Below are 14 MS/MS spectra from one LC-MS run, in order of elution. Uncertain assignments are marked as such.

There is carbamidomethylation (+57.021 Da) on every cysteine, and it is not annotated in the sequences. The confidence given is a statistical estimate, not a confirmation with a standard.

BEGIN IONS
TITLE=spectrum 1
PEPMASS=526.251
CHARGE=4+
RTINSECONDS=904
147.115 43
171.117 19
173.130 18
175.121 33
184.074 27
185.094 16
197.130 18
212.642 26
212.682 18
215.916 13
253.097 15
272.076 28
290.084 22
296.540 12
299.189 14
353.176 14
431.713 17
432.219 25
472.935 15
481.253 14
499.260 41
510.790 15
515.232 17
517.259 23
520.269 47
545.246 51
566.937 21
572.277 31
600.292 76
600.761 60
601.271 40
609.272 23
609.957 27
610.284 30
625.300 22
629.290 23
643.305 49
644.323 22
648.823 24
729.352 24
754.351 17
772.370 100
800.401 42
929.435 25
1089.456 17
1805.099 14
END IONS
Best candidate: KQEEGAEIQCEAETGGTHK
Confidence in the match: secure, 99%
Other candidates: none
Formula: C84H136N26O35S
Precursor neutral mass: 2100.975 Da
Interpreted peaks: {"147.12": "y1", "499.26": "y5", "729.35": "y7", "800.40": "y8", "929.44": "y9", "1089.46": "y10", "545.25": "y10++", "609.27": "y11++", "572.28": "b5", "643.31": "b6", "481.25": "y5-H2O", "600.76": "y11-NH3++", "185.09": "b3-NH3++", "625.30": "b6-H2O", "754.35": "b7-H2O"}

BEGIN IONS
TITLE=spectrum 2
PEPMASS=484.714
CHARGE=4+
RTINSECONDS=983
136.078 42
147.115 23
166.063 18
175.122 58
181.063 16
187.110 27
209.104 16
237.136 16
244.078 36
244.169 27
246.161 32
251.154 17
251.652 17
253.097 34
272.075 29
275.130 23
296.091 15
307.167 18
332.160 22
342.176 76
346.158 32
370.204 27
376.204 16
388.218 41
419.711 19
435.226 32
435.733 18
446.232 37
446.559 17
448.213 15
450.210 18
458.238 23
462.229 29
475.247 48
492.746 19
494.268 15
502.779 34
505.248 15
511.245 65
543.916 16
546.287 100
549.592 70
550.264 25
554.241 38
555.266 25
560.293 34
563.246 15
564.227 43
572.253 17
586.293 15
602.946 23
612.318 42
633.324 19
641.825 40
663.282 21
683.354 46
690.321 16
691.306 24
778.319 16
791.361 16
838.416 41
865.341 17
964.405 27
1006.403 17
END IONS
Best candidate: ECDFREDDSVHAYHR
Confidence in the match: secure, 99%
Other candidates: none
Formula: C80H114N26O29S
Precursor neutral mass: 1934.827 Da
Interpreted peaks: {"175.12": "y1", "475.25": "y3", "546.29": "y4", "683.35": "y5", "342.18": "y5++", "435.23": "y7++", "492.75": "y8++", "550.26": "y9++", "462.23": "y11+++", "511.25": "y12+++", "549.59": "y13+++", "272.08": "b2-H2O", "136.08": "Y immonium"}

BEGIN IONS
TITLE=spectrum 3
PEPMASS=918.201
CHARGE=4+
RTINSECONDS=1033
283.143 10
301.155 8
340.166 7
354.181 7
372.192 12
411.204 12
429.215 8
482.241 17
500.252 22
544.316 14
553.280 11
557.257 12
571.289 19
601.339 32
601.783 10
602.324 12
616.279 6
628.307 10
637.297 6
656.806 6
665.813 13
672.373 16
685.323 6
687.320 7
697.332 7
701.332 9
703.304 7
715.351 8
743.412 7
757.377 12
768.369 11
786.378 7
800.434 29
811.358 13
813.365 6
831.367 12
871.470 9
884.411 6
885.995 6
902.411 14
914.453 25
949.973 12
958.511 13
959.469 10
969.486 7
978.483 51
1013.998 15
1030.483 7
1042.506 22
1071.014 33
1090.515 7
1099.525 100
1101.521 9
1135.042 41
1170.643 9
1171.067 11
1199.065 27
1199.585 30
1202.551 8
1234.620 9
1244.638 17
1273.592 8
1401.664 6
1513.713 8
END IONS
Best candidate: EQLSDHFKDVMAGLMYPPPLYDAHELWHAMK
Confidence in the match: uncertain, 60%
Other candidates: none
Precursor neutral mass: 3668.775 Da
Interpreted peaks: {"914.45": "y7", "1513.71": "y12", "757.38": "y12++", "1135.04": "y19++", "1199.59": "b10", "665.81": "b11++", "1401.66": "b12", "701.33": "b12++", "786.38": "b14++", "1030.48": "b18++", "687.32": "b18+++", "656.81": "b11-H2O++"}

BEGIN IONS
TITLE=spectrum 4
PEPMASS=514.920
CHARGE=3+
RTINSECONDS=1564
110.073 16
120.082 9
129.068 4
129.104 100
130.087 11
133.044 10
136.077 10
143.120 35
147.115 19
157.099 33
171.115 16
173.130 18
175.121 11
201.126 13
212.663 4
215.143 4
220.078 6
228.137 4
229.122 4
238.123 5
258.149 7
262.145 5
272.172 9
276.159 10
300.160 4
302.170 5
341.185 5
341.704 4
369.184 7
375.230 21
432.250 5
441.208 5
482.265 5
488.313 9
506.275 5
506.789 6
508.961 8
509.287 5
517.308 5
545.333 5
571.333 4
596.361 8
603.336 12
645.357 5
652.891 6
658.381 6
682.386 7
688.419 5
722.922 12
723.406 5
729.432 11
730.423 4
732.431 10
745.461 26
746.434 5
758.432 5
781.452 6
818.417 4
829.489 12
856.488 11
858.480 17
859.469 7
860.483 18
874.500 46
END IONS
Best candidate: CSDNDGIVHIAVDK
Confidence in the match: probable, 90%
Other candidates: none
Formula: C63H103N19O24S
Precursor neutral mass: 1541.738 Da
Interpreted peaks: {"147.12": "y1", "262.15": "y2", "432.25": "y4", "545.33": "y5", "682.39": "y6", "341.70": "y6++", "781.45": "y7", "129.10": "y1-H2O", "130.09": "y1-NH3", "133.04": "a1", "220.08": "a2", "110.07": "H immonium"}

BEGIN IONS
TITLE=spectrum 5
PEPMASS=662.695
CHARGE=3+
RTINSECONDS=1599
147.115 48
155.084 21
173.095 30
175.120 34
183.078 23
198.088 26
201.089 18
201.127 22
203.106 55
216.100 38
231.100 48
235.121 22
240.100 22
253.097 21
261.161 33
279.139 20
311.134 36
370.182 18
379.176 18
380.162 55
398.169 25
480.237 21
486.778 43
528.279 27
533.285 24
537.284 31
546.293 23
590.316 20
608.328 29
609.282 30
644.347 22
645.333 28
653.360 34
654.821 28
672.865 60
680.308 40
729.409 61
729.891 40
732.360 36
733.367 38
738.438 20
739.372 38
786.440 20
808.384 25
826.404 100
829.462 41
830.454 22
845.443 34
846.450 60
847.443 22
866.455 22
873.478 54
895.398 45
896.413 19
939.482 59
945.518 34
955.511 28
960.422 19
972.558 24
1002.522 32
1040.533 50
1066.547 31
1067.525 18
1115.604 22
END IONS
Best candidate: EAQSLISAAIEPDKKEEK
Confidence in the match: secure, 99%
Other candidates: none
Formula: C85H144N22O32
Precursor neutral mass: 1985.063 Da
Interpreted peaks: {"147.12": "y1", "203.11": "y3++", "873.48": "y7", "1002.52": "y8", "1115.60": "y9", "672.87": "y12++", "729.41": "y13++", "829.46": "y15++", "201.09": "b2", "183.08": "b2-H2O", "311.13": "b3-H2O", "398.17": "b4-H2O", "847.44": "b16-NH3++", "173.10": "a2"}

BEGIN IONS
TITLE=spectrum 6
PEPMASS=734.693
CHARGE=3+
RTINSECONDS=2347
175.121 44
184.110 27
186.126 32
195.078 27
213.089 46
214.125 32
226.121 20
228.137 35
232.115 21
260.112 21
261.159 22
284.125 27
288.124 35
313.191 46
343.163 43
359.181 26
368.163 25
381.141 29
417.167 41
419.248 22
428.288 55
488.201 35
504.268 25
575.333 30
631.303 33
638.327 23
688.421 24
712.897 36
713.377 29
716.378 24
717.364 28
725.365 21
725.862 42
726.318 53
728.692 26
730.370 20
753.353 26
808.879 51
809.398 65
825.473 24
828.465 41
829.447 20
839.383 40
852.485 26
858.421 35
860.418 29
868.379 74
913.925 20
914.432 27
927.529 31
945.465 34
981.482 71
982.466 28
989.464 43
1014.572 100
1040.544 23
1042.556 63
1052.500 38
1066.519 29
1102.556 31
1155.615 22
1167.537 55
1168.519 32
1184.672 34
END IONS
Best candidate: QMVQVSDQDMNTHLAEISR
Confidence in the match: probable, 90%
Other candidates: none
Formula: C89H148N28O33S2
Precursor neutral mass: 2201.057 Da
Interpreted peaks: {"175.12": "y1", "504.27": "y4", "575.33": "y5", "688.42": "y6", "825.47": "y7", "1040.54": "y9", "808.88": "y14++", "858.42": "y15++", "260.11": "b2", "359.18": "b3", "914.43": "b16++", "913.93": "y16-NH3++", "232.12": "a2", "728.69": "parent-H2O+++"}

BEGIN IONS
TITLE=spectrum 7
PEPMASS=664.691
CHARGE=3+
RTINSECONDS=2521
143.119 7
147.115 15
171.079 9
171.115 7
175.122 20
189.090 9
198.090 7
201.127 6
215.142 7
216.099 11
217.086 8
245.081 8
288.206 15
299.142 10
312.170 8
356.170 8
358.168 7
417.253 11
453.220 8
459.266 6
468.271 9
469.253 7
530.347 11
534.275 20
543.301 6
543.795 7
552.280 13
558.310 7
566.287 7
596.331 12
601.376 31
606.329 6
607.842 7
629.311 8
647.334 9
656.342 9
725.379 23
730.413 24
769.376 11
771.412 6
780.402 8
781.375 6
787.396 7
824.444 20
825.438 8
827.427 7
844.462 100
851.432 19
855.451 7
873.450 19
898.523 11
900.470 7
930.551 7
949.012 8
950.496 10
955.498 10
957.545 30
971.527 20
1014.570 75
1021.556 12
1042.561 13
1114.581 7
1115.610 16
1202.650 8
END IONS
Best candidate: MAQHLQAAVAFVEQGHVR
Confidence in the match: probable, 90%
Other candidates: none
Formula: C87H138N28O24S
Precursor neutral mass: 1991.051 Da
Interpreted peaks: {"175.12": "y1", "468.27": "y4", "596.33": "y5", "725.38": "y6", "824.44": "y7", "971.53": "y8", "1042.56": "y9", "780.40": "b7", "851.43": "b8", "950.50": "b9", "1021.56": "b10", "900.47": "b17-H2O++"}

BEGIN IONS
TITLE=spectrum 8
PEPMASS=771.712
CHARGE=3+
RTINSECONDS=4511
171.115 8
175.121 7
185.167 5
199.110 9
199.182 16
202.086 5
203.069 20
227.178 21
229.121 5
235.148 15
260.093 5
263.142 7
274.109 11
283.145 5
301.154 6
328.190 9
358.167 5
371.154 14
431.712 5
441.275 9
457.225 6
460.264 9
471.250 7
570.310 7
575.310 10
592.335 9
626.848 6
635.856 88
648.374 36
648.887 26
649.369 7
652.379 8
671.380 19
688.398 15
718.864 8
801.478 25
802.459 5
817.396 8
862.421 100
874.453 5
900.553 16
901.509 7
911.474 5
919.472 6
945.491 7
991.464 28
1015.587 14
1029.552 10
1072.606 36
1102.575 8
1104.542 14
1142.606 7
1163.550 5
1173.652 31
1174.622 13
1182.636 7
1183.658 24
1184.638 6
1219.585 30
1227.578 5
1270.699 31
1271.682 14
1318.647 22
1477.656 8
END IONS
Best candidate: YVETMLVADQSMAEFHGSGLK
Confidence in the match: probable, 90%
Other candidates: none
Formula: C101H157N25O33S2
Precursor neutral mass: 2312.114 Da
Interpreted peaks: {"874.45": "y8", "945.49": "y9", "1163.55": "y11", "263.14": "b2", "1219.59": "b11-H2O", "235.15": "a2"}

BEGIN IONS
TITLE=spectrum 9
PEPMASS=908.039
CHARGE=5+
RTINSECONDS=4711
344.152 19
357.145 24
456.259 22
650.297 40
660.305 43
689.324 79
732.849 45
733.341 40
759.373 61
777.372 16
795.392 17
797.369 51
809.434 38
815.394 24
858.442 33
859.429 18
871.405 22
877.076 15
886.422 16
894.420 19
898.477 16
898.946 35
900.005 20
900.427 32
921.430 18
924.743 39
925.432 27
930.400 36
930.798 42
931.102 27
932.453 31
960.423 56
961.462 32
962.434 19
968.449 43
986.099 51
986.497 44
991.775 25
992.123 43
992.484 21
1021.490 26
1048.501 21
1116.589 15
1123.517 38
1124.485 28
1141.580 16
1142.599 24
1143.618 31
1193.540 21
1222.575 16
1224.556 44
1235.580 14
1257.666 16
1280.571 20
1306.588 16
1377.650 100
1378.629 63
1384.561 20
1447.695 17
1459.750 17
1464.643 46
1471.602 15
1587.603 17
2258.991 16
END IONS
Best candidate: QWDADKFEHIQTLEGHHQEIWCLAVSPSGDYVVSSSHDK
Confidence in the match: probable, 90%
Other candidates: none
Formula: C200H291N55O65S
Precursor neutral mass: 4535.159 Da
Interpreted peaks: {"660.31": "y6", "759.37": "y7", "858.44": "y8", "1021.49": "y9", "1193.54": "y11", "1280.57": "y12", "1377.65": "y13", "689.32": "y13++", "1464.64": "y14", "871.41": "b14++", "968.45": "b16++", "777.37": "b19+++", "877.08": "b21+++", "1306.59": "b21-NH3++"}

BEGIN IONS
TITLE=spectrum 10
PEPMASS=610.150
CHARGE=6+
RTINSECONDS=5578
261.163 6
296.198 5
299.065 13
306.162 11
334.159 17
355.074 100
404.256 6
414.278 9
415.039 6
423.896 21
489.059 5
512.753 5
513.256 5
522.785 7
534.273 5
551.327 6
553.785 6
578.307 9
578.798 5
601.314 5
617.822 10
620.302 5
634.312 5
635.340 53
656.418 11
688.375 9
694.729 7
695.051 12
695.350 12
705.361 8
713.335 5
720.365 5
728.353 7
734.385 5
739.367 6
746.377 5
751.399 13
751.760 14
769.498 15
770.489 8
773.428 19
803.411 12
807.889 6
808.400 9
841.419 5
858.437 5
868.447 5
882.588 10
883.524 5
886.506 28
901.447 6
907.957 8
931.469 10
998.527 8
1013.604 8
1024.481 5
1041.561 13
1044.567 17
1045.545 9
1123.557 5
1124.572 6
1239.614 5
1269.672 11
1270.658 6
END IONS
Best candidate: VTLFLHNNEVFHEPHIADSWPQLQDHFSAVK
Confidence in the match: probable, 90%
Other candidates: none
Formula: C169H243N45O47
Precursor neutral mass: 3654.856 Da
Interpreted peaks: {"404.26": "y4", "551.33": "y5", "688.38": "y6", "803.41": "y7", "931.47": "y8", "1044.57": "y9", "522.79": "y9++", "1269.67": "y11", "635.34": "y11++", "423.90": "y11+++", "907.96": "b15++", "705.36": "b18+++", "734.39": "b19+++", "578.31": "y10-NH3++", "296.20": "b3-H2O", "534.27": "int. PHIAD"}

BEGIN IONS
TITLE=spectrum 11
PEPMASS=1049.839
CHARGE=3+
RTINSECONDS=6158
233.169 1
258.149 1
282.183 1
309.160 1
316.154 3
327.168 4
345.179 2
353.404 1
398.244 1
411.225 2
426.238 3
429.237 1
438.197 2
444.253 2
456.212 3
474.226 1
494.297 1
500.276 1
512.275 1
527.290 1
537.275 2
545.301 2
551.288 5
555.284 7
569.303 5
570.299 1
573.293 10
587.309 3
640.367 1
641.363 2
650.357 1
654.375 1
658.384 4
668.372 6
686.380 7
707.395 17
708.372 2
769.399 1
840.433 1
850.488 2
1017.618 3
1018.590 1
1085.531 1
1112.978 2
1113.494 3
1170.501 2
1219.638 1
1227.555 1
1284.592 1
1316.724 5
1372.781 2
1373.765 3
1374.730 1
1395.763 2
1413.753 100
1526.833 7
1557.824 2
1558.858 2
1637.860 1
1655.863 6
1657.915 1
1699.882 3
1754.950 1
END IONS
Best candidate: FLSYALIDPTHEGTAEGMENMADAVTHAR
Confidence in the match: uncertain, 60%
Other candidates: none
Precursor neutral mass: 3146.495 Da
Interpreted peaks: {"654.38": "y6", "769.40": "y7", "840.43": "y8", "1085.53": "y10", "1112.98": "y21++", "1170.50": "y22++", "233.17": "a2"}

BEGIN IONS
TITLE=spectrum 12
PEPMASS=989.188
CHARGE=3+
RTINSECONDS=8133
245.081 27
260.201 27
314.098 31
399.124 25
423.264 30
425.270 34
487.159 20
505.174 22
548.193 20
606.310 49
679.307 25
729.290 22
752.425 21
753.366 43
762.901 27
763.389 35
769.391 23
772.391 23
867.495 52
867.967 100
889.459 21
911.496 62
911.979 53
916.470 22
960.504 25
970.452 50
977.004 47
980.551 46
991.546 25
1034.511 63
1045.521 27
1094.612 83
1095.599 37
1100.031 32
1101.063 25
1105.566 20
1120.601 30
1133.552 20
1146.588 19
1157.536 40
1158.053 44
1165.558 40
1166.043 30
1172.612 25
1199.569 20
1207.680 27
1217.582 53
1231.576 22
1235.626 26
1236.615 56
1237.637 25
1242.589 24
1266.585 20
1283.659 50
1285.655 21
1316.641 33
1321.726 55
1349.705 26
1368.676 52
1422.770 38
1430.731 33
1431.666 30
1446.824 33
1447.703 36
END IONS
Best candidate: KGYGSIYFEGDVNLTNLNLDDIVHIR
Confidence in the match: probable, 90%
Other candidates: none
Formula: C133H205N35O42
Precursor neutral mass: 2964.542 Da
Interpreted peaks: {"425.27": "y3", "980.55": "y8", "1094.61": "y9", "1207.68": "y10", "1321.73": "y11", "1422.77": "y12", "769.39": "b7", "916.47": "b8", "1316.64": "b12"}

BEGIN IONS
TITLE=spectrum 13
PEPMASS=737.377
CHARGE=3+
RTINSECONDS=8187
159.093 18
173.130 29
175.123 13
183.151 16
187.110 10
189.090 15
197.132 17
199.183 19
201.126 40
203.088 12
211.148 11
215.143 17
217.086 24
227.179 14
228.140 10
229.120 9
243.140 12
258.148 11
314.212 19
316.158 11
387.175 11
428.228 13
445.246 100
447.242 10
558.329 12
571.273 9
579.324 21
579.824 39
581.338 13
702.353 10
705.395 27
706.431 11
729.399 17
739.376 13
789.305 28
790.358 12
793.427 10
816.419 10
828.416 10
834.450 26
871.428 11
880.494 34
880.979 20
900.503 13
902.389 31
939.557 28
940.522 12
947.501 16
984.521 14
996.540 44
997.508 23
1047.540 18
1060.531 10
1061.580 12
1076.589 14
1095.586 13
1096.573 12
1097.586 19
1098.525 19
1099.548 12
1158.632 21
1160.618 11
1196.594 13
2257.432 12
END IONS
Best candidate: LDSLGLCSVSCALEFIPNSK
Confidence in the match: probable, 90%
Other candidates: none
Formula: C95H156N24O32S2
Precursor neutral mass: 2209.109 Da
Interpreted peaks: {"445.25": "y4", "558.33": "y5", "705.40": "y6", "834.45": "y7", "229.12": "b2", "316.16": "b3", "816.42": "y7-H2O", "581.34": "b6-H2O", "828.42": "b8-H2O", "201.13": "a2", "258.15": "int. SLG"}

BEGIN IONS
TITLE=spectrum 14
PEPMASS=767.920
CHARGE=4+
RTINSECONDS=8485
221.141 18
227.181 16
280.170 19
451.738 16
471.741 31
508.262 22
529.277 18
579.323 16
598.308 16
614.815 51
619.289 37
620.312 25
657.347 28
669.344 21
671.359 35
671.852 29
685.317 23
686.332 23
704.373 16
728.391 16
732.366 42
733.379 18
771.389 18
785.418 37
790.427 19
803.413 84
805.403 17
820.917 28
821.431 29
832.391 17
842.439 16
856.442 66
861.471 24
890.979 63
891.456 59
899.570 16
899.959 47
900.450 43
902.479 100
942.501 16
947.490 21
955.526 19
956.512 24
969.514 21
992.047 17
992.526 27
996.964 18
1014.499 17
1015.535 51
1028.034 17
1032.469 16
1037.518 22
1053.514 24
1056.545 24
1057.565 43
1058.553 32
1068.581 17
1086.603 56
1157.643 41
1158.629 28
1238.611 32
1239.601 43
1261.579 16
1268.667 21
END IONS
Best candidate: VDLHLLNHDGNIIDAASIAAIVALCHFR
Confidence in the match: secure, 99%
Other candidates: none
Formula: C136H218N40O39S
Precursor neutral mass: 3067.651 Da
Interpreted peaks: {"619.29": "y4", "732.37": "y5", "803.41": "y6", "902.48": "y7", "451.74": "y7++", "1015.54": "y8", "1086.60": "y9", "1157.64": "y10", "579.32": "y10++", "942.50": "b8", "1057.57": "b9", "529.28": "b9++", "614.82": "b11++", "671.36": "b12++", "785.42": "b14++", "820.92": "b15++", "856.44": "b16++", "899.96": "b17++", "956.51": "b18++", "992.05": "b19++", "969.51": "y18-NH3++", "890.98": "b17-H2O++", "891.46": "b17-NH3++", "947.49": "b18-H2O++"}

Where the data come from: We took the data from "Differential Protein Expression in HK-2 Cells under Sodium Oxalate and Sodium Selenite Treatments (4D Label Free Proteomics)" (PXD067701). Sample source (organism): Homo sapiens. Experimental condition: strain: HK-2; material: cells; treatment: sodium oxalate. Enzymatic digestion was performed using trypsin. Acquisition details: instrument Q Exactive, fragmentation HCD.